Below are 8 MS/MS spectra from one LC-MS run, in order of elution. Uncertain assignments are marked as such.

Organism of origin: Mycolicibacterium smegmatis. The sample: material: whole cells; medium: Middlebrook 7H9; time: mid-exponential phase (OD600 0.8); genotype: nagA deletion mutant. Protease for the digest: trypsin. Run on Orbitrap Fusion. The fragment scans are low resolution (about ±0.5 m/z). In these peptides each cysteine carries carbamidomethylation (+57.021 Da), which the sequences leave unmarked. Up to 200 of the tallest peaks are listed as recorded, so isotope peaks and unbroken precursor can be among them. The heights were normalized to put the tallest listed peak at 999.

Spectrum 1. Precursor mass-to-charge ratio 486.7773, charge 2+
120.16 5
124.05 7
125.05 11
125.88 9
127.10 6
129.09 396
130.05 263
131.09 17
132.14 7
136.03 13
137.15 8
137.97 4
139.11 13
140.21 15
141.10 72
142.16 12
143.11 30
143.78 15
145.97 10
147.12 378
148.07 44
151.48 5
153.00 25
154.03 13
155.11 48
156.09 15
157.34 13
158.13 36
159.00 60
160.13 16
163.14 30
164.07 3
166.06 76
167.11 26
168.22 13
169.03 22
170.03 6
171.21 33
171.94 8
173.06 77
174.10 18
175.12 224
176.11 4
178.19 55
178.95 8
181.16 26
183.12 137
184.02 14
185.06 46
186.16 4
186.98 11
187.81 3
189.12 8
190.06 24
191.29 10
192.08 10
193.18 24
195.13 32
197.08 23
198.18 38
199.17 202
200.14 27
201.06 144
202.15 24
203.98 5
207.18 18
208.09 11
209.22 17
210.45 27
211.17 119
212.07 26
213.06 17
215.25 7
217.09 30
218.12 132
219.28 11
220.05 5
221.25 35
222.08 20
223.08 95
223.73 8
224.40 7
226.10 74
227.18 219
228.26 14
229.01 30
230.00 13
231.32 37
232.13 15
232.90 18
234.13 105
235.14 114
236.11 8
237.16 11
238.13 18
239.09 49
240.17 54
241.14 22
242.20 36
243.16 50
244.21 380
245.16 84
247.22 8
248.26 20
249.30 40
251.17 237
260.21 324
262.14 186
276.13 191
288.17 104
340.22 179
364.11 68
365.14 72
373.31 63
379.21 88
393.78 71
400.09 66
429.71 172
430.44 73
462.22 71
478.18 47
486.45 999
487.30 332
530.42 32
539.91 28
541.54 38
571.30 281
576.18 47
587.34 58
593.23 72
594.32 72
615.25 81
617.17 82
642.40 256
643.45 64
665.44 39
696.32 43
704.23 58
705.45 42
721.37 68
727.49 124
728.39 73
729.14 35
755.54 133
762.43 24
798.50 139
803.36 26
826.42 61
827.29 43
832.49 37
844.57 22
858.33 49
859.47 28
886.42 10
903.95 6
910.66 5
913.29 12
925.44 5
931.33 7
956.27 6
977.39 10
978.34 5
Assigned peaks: y1 +K = 147.12; y2 +A = 218.12; y7++ = 393.78; b5 = 571.30; b6 +A = 642.40; b7 +L = 755.54; b8 +A = 826.42; y1-H2O = 129.09; b2-H2O = 169.03; a2 = 159.00; b6 iso1 = 643.45
ID: ADRIDALAK
Confidence: fairly confident
Bonds covered: 5 of 8

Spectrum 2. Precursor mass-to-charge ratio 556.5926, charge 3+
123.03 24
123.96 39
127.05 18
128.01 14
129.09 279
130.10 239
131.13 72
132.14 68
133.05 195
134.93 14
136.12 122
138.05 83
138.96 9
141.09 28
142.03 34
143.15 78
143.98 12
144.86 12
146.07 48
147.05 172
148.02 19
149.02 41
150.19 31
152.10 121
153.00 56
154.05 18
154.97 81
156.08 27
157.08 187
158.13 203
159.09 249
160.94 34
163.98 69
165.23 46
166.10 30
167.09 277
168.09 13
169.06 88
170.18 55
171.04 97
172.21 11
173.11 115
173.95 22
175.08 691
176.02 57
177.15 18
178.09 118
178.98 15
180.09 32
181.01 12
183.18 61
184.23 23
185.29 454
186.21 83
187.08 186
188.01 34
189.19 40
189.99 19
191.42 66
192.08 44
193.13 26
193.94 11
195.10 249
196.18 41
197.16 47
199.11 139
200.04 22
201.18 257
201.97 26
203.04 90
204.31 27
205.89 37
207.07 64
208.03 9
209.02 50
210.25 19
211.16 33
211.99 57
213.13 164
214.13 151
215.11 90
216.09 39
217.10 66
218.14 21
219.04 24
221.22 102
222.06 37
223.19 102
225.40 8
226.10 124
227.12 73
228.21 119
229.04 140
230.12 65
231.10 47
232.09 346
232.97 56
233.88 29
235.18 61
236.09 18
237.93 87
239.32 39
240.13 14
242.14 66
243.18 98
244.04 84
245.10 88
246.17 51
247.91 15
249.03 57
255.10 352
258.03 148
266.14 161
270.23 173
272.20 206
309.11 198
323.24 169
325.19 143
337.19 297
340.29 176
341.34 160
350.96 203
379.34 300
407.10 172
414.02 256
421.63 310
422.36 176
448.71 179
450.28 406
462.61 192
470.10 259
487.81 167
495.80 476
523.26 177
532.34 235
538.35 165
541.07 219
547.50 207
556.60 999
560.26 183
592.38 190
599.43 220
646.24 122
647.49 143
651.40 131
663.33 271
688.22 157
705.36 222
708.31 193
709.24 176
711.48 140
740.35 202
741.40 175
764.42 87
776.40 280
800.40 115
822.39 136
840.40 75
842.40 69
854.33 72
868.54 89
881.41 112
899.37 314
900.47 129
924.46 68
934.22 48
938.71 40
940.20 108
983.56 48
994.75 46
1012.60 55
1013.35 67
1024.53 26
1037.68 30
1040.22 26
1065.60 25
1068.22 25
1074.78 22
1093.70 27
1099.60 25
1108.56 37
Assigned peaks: y1 +R = 175.08; y2 +G = 232.09; y4 +HT = 470.10; y8++ = 421.63; b2 +HG = 195.10; b4++ +ET = 213.13; b6 +EW = 740.35; b7++ +S = 414.02; y1-H2O = 157.08; b4-H2O = 407.10; a2 = 167.09; imm. W = 159.09
ID: HGETEWSASGRHTGR
Confidence: tentative

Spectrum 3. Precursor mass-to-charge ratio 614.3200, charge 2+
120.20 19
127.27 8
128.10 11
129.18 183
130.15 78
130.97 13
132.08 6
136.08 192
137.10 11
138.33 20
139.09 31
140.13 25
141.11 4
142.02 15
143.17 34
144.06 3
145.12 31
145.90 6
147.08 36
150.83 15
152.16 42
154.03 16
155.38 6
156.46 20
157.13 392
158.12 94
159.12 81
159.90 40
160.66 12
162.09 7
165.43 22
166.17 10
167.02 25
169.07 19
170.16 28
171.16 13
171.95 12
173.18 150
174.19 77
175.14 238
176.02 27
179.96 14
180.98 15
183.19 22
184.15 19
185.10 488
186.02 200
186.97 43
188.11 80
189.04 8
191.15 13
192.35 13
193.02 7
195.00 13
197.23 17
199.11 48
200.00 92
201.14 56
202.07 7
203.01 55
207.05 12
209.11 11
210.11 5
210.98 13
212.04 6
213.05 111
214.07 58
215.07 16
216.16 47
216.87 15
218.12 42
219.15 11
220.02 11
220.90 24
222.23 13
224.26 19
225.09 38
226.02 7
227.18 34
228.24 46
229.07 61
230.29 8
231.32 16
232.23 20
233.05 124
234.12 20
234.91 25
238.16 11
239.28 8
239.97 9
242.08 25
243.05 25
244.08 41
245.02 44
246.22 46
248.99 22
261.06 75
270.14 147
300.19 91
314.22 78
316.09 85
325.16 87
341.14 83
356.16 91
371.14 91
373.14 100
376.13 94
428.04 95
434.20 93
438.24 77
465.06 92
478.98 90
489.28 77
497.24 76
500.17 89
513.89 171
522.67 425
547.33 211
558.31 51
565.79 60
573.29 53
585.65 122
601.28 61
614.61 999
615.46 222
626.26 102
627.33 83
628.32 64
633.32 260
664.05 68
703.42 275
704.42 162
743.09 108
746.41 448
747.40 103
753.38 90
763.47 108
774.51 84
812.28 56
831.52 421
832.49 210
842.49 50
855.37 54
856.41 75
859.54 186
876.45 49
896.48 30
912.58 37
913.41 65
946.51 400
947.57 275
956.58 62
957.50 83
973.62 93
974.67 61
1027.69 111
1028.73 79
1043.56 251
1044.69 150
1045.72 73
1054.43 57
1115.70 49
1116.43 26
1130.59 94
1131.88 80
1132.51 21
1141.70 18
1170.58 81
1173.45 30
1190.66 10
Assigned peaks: no ion series assigned
ID: no peptide assigned

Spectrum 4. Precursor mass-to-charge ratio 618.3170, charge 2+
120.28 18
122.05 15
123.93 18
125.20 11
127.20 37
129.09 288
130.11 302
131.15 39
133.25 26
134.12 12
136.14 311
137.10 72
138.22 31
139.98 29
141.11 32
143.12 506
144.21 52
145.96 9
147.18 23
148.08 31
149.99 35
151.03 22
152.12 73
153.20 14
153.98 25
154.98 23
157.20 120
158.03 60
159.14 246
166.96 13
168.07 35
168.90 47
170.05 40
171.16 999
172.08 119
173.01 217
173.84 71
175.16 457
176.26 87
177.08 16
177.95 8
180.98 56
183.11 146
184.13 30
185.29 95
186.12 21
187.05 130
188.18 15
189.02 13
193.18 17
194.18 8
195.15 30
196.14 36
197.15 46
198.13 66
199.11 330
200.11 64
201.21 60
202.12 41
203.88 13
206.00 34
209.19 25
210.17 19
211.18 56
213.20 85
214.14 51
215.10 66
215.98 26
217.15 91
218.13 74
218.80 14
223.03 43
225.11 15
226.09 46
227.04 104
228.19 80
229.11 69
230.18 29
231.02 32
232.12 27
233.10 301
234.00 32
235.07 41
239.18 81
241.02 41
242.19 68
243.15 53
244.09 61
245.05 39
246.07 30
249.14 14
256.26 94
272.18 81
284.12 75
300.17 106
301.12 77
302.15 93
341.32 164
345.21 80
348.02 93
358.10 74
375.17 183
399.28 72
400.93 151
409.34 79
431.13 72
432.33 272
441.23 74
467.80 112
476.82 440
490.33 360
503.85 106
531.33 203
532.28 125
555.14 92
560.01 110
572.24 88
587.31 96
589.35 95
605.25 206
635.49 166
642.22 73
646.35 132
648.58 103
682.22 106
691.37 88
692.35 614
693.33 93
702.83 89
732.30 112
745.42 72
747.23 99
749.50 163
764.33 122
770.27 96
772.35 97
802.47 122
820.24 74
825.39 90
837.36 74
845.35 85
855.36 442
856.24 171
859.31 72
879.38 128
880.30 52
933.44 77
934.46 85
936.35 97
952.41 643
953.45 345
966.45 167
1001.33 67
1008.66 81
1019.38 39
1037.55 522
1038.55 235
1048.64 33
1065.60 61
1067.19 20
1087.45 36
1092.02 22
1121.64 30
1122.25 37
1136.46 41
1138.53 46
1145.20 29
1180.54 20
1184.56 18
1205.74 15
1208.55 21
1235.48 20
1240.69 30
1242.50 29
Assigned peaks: y1 +R = 175.16; y5 = 648.58; y6 +V = 747.23; y9 +FGG = 1008.66; y10 +G = 1065.60; b2 +IG = 171.16; b4 +GF = 375.17; b5 +G = 432.33; y1-H2O = 157.20; a2 = 143.12
ID: IGGFGGVEGMRR
Confidence: doubtful

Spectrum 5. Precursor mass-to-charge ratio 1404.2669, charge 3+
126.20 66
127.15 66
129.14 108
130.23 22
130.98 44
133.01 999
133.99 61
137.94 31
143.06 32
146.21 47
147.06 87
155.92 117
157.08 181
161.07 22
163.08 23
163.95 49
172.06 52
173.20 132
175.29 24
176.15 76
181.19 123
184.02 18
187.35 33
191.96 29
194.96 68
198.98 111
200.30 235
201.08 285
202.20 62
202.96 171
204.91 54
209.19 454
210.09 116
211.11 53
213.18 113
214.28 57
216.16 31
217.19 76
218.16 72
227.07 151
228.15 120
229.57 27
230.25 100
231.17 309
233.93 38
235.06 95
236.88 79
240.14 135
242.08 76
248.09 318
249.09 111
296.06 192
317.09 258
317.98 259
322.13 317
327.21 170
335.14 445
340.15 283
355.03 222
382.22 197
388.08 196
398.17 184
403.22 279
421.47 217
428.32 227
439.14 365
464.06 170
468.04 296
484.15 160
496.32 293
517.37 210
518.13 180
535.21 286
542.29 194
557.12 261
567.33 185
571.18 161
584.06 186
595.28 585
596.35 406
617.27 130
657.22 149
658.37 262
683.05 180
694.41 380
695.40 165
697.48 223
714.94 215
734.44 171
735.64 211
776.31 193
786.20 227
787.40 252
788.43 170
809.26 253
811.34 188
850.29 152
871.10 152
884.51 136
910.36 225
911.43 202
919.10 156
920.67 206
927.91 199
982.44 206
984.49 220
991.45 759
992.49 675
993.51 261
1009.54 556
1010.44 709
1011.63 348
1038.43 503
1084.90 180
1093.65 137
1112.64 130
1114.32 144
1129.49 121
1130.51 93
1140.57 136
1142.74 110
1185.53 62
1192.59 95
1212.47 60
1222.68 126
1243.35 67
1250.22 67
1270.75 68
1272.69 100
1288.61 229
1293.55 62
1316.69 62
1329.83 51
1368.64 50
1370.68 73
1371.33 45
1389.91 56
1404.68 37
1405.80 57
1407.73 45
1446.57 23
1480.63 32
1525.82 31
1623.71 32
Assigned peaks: no ion series assigned
ID: no confident match

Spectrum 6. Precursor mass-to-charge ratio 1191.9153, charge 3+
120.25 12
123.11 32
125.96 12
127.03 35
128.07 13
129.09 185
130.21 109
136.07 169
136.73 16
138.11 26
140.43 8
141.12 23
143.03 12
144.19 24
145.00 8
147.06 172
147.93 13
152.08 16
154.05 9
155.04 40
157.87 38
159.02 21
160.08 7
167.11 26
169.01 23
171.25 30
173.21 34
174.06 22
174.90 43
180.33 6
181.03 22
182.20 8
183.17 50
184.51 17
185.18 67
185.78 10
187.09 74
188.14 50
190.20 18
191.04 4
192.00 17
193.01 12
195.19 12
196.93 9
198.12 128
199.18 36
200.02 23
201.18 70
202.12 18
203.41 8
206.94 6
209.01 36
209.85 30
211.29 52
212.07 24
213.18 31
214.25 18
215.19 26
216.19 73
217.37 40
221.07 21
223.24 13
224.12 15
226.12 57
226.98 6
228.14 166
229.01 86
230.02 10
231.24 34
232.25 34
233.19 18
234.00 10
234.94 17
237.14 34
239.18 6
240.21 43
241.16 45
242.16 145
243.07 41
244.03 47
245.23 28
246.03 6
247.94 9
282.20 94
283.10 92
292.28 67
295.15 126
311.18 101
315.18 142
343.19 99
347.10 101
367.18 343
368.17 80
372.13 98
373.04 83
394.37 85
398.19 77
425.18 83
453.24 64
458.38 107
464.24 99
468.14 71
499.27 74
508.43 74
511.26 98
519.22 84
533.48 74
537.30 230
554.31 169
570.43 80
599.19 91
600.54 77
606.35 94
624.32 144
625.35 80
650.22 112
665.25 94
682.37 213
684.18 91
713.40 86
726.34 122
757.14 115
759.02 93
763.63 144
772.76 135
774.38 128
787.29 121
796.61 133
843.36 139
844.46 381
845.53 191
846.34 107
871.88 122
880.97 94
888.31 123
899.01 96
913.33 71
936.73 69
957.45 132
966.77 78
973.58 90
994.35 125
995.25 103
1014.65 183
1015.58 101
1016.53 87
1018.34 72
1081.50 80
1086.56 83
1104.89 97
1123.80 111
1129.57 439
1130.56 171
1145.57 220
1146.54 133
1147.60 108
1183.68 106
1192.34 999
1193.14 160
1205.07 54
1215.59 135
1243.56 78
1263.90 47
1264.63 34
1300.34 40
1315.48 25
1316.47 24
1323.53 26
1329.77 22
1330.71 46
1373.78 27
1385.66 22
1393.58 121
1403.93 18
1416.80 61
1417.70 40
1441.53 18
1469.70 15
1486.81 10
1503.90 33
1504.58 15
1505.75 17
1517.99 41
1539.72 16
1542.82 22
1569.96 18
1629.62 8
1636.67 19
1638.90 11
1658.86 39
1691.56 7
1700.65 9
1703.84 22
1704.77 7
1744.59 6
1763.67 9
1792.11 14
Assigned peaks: no ion series assigned
ID: unidentified

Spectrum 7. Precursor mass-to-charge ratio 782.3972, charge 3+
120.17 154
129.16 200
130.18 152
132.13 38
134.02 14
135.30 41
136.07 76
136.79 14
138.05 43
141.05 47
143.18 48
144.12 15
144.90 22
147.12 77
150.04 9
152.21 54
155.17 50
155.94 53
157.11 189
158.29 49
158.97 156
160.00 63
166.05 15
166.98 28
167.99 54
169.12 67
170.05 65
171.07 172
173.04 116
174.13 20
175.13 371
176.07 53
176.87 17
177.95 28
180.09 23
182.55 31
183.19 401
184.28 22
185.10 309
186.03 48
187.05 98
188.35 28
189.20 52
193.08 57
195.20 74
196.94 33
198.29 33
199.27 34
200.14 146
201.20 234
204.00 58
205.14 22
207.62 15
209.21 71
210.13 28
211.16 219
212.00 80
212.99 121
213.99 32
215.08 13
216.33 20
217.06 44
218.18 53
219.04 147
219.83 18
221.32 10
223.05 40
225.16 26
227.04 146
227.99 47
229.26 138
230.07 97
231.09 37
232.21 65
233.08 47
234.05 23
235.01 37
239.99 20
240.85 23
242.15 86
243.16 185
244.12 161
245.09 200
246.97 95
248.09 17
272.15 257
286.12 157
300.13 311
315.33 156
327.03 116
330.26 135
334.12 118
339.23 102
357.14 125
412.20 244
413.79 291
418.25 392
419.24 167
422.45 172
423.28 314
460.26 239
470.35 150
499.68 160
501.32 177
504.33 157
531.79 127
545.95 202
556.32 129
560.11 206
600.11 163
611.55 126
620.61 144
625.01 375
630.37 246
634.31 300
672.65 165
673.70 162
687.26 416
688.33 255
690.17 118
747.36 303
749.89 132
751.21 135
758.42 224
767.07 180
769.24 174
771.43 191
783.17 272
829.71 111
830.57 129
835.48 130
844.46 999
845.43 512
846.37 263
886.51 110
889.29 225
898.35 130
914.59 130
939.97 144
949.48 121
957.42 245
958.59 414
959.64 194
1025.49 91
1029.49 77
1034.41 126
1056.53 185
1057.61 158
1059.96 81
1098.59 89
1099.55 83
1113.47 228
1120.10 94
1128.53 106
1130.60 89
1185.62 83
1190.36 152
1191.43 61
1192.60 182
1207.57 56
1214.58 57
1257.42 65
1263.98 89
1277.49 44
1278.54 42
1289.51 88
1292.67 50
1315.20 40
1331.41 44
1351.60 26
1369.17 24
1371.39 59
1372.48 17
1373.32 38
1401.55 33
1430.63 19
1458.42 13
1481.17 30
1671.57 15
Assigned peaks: y1 +R = 175.13; y3 +GW = 418.25; y5 +TD = 634.31; y6 +L = 747.36; y7 +P = 844.46; y8 +L = 957.42; y9 +V = 1056.53; b2 +AG = 129.16; b3 +A = 200.14; y1-H2O = 157.11; imm. F = 120.17; imm. W = 158.97; y7 iso1 = 845.43; y9 iso1 = 1057.61
ID: AGAEDFVSGLGADVVLPLTDGWR
Confidence: fairly confident
Bonds covered: 9 of 22

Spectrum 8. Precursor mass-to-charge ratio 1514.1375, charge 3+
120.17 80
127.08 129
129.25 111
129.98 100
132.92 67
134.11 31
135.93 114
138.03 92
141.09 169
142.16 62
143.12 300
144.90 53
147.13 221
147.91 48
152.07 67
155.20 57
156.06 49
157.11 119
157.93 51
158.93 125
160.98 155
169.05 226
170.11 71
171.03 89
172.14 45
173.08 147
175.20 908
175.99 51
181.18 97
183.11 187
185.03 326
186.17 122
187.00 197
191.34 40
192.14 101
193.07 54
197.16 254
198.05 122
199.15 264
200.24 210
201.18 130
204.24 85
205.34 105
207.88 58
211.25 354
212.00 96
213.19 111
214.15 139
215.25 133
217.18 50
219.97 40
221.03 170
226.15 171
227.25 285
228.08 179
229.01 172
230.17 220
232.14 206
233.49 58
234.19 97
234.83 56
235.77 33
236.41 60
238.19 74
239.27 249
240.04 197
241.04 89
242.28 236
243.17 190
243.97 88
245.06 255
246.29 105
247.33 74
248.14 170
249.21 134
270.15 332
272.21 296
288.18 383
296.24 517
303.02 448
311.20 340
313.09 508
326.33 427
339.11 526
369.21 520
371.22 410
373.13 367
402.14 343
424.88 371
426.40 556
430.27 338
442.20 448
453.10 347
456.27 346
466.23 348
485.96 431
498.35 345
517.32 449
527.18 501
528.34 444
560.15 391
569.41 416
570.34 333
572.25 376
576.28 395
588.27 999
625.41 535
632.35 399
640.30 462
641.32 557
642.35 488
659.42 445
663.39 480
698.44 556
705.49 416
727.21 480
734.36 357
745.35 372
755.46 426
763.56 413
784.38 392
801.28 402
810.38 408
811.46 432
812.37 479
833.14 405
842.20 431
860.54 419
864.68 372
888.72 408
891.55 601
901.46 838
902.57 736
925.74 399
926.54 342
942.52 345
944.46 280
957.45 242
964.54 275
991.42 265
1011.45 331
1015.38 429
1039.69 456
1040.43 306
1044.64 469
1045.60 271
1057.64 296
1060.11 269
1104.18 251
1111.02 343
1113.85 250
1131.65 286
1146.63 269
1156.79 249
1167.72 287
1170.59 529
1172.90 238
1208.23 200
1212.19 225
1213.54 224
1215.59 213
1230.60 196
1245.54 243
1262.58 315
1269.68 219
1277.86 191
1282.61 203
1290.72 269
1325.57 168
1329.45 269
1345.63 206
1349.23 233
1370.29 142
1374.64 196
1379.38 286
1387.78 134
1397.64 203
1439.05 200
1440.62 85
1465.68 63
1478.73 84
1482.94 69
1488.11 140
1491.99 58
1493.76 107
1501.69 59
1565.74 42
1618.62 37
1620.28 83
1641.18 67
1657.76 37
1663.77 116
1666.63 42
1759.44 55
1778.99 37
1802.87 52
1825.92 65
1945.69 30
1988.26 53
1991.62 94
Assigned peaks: no ion series assigned
ID: no reliable match